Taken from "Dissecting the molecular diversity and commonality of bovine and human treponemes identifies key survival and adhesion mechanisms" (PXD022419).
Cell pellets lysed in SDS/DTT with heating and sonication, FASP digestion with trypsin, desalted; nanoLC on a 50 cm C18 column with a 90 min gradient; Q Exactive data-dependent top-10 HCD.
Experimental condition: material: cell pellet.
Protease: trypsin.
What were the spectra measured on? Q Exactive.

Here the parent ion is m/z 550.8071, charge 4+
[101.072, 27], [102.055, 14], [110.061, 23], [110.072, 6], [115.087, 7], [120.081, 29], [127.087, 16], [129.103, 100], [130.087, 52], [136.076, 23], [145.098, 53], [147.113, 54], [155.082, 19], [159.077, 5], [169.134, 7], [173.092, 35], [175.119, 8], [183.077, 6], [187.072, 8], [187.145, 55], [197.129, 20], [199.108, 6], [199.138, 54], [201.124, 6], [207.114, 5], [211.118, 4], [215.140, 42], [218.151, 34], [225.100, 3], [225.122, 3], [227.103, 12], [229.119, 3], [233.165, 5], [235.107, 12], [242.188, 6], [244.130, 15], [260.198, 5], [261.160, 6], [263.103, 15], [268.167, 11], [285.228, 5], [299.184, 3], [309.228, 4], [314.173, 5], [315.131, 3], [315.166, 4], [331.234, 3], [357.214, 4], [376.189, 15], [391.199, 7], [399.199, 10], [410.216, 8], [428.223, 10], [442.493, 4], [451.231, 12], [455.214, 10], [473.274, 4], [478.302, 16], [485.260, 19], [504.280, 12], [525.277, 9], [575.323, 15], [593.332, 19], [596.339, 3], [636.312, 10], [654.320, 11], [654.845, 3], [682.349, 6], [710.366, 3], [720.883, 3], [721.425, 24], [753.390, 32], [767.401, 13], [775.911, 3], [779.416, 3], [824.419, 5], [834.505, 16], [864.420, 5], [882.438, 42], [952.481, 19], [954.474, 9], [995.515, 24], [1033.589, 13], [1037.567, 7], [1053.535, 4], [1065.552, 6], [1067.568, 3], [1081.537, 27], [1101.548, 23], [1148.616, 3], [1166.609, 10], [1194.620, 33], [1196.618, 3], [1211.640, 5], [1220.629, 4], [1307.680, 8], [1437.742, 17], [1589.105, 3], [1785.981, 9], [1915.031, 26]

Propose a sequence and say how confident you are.
ATLEAARPEIDAQIKDFLAK (99%)

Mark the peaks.
147.11 [y1] | 218.15 [y2] | 331.23 [y3] | 478.30 [y4] | 593.33 [y5] | 721.43 [y6] | 834.51 [y7] | 1785.98 [y16] | 1915.03 [y17] | 173.09 [b2] | 129.10 [y1-18] | 130.09 [y1-17] | 201.12 [y2-17] | 575.32 [y5-18] | 473.27 [y8-17^2] | 155.08 [b2-18] | 268.17 [b3-18] | 1220.63 [b12-18] | 145.10 [a2] | 299.18 [AAR internal] | 314.17 [LEA internal] | 315.13 [DAQ internal] | 357.21 [IKD internal] | 376.19 [DFL internal] | 391.20 [KDF internal] | 428.22 [EAAR internal] | 455.21 [PEID internal] | 504.28 [IKDF internal] | 101.07 [Q immonium] | 102.06 [E immonium] | 120.08 [F immonium]

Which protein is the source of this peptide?
Extracellular solute-binding protein (FUT82_07510, A0AAE6ITW6, Treponema phagedenis), residues 459 to 478; number of other genes with the same peptide: 1.

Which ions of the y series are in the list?
y1, y2, y3, y4, y5, y6, y7, y16 and y17.